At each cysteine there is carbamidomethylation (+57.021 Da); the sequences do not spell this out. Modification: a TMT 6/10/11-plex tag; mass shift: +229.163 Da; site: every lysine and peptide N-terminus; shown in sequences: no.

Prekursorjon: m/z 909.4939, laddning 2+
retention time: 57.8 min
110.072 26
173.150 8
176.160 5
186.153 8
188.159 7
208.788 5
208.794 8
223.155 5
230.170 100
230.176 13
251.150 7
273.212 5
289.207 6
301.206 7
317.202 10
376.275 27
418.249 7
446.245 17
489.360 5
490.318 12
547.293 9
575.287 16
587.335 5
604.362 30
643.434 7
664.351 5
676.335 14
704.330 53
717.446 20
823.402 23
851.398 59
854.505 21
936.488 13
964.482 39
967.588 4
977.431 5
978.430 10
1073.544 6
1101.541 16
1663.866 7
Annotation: y1 +K at 376.275, y2 +N at 490.318, y3 +N at 604.362, y4 +I at 717.446, y5 +H at 854.505, y6 +I at 967.588, b1 +S at 317.202, b2 +E at 446.245, b3 +E at 575.287, b4 +E at 704.330, b5 +F at 851.398, b6 +I at 964.482, b7 +H at 1101.541, y3-NH3 at 587.335, a1 at 289.207, a2 at 418.249, a3 at 547.293, a4 at 676.335, a5 at 823.402, a6 at 936.488, a7 at 1073.544, internal IH-CO at 223.155, internal IH at 251.150, Imm-H at 110.072, whole tag at 230.170
Rank 1: SEEEFIHINNK
Probability: 99%
Monoisotopic mass: 1816.9725 Da
Bond coverage: 10 of 10
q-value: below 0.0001
Organism: Homo sapiens
Neutral mass: 1816.973 Da
Residues whose order the peaks leave open: none

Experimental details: The sample was obtained from Homo sapiens. Proteins were cut into peptides with trypsin. Setup: Q Exactive HF, HCD.